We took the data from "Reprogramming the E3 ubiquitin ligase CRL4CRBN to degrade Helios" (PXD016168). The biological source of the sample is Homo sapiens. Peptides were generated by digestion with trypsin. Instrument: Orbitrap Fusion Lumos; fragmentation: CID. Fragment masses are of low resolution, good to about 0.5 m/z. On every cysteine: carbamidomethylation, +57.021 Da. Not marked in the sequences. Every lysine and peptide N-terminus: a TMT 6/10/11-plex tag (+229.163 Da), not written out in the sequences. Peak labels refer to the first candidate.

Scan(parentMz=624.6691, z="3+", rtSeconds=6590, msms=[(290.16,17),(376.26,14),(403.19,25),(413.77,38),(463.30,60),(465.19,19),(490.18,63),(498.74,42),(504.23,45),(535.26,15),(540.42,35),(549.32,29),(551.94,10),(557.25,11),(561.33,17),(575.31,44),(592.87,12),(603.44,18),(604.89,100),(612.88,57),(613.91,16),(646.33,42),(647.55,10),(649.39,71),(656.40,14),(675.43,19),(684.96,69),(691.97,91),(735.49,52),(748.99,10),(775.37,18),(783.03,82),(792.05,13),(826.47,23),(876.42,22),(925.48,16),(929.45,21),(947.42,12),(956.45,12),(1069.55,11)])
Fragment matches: {"290.16": "y2", "403.19": "y3", "465.19": "y9-H2O^2+", "498.74": "b8^2+", "504.23": "y4", "540.42": "b9-H2O^2+", "549.32": "b9^2+", "557.25": "y5-H2O", "575.31": "y5", "604.89": "b10-H2O^2+", "646.33": "y6", "649.39": "b11^2+", "684.96": "b12^2+", "735.49": "b13^2+", "775.37": "y7", "783.03": "b14-H2O^2+", "792.05": "b14^2+", "826.47": "b6", "876.42": "y8", "925.48": "b7", "929.45": "y9-H2O", "947.42": "y9"}
Leading candidate: DVPVDAVATEAATIDR (99%)
Error: +0.8 ppm | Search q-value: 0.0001 | Source protein: Probable ATP-dependent RNA helicase DDX59 (DDX59, Q5T1V6) | Residues: 39-54 | Species: Homo sapiens